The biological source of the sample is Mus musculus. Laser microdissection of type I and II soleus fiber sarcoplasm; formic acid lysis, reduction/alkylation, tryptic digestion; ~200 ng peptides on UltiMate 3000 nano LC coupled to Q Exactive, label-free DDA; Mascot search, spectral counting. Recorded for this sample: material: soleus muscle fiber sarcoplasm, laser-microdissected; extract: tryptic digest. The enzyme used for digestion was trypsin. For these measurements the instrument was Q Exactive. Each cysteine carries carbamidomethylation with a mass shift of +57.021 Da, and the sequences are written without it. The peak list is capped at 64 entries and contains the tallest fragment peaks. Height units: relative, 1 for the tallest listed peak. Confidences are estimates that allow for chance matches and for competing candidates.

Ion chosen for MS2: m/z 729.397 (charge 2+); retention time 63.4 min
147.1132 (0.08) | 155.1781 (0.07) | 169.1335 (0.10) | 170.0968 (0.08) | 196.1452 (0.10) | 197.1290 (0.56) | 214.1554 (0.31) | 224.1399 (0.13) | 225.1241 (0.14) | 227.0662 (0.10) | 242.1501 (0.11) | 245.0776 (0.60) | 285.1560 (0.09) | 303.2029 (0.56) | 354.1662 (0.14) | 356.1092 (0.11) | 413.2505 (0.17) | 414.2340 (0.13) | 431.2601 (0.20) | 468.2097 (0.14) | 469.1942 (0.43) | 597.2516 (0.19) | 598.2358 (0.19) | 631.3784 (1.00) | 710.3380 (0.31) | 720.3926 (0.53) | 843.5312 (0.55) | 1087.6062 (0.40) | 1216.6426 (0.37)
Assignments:
y1	147.11
y2	303.20
y3	431.26
y5	631.38
y7	843.53
y9	1087.61
y10	1216.64
b2	242.15
y3-H2O	413.25
y3-NH3	414.23
b2-H2O	224.14
b2-NH3	225.12
b3-NH3	354.17
b4-H2O	468.21
b4-NH3	469.19
b5-H2O	597.25
b5-NH3	598.24
b6-H2O	710.34
a2	214.16
precursor-H2O++	720.39
int. ED-H2O	227.07
int. ED	245.08
int. QK[Formyl]	285.16
Sequence: QLEDELVSLQK[Formyl]K, 0.80; alternatively QLEDELVSLQKK[Formyl], 0.10
Source protein: Tropomyosin alpha-1 chain (Tpm1, P58771) | Protein positions: 38-49 | Precursor neutral mass: 1456.779 Da